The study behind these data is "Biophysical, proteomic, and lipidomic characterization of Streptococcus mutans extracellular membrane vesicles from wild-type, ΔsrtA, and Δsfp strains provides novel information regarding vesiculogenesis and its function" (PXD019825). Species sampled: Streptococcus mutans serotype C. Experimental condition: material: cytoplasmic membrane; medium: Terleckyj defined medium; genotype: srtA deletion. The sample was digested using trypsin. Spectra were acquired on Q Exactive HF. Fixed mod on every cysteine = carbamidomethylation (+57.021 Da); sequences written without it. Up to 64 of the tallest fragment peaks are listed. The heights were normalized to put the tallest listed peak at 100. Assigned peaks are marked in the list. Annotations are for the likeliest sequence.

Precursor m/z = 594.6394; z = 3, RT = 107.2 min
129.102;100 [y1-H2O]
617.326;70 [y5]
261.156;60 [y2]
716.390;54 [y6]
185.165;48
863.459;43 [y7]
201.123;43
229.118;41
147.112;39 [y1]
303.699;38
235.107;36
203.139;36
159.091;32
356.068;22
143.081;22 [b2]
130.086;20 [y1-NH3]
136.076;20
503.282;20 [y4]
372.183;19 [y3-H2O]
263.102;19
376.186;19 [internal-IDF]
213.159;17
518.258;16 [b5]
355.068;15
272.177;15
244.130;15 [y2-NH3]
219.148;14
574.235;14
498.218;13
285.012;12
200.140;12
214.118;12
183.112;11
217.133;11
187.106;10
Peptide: AAIDFLNSSFVNLENK [high]
Theoretical neutral mass: 1780.8996 Da; Share of listed intensity explained: 50%; Protein: Glucose-6-phosphate isomerase (pgi, Q9X670); Residues: 91-106; Species: Streptococcus mutans; Precursor neutral mass: 1780.896 Da